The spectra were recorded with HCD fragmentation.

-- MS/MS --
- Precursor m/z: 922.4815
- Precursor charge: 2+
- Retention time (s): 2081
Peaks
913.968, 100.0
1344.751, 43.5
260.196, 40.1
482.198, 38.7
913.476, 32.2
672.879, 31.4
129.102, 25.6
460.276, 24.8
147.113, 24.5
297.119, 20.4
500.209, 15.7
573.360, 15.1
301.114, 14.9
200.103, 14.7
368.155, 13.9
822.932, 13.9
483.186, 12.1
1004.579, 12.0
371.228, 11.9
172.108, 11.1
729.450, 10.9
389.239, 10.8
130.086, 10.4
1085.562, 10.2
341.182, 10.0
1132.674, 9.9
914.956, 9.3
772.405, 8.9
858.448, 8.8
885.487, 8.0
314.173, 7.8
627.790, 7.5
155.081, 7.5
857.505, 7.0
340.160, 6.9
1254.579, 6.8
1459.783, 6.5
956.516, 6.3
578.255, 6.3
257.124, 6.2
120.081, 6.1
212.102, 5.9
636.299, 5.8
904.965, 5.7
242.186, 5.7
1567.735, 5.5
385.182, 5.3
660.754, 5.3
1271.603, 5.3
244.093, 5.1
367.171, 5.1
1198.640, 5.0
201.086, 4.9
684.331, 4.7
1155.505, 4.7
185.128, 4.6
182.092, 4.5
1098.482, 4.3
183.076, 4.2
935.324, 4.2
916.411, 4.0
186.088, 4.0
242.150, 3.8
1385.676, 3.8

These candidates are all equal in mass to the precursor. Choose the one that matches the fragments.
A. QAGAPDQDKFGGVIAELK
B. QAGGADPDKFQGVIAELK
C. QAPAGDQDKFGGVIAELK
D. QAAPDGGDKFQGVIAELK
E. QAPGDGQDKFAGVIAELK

The peptide is QAGGADPDKFQGVIAELK (B).

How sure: 0.99
Labelled peaks:
  120.08 F immonium
  129.10 y1-18
  130.09 y1-17
  147.11 y1
  172.11 a2
  182.09 b2-18
  183.08 b2-17
  185.13 internal IA
  186.09 internal QG
  200.10 b2
  201.09 internal AE
  242.19 y2-18
  244.09 internal GAD
  257.12 b3
  260.20 y2
  297.12 b4-17
  301.11 internal GGAD
  314.17 internal IAE
  341.18 internal PDK
  367.17 b5-18
  368.16 b5-17
  371.23 y3-18
  385.18 b5
  389.24 y3
  460.28 y4
  482.20 b6-18
  483.19 b6-17
  500.21 b6
  573.36 y5
  578.26 b12-17^2+
  627.79 b13-17^2+
  636.30 b13^2+
  672.88 y12^2+
  684.33 b14-17^2+
  729.45 y7
  822.93 y16^2+
  857.51 y8
  858.45 y17^2+
  913.48 precursor-18^2+
  913.97 precursor-17^2+
  1004.58 y9
  1098.48 b11-17
  1132.67 y10
  1155.51 b12-17
  1254.58 b13-17
  1271.60 b13
  1344.75 y12
  1459.78 y13
  1567.74 b16-17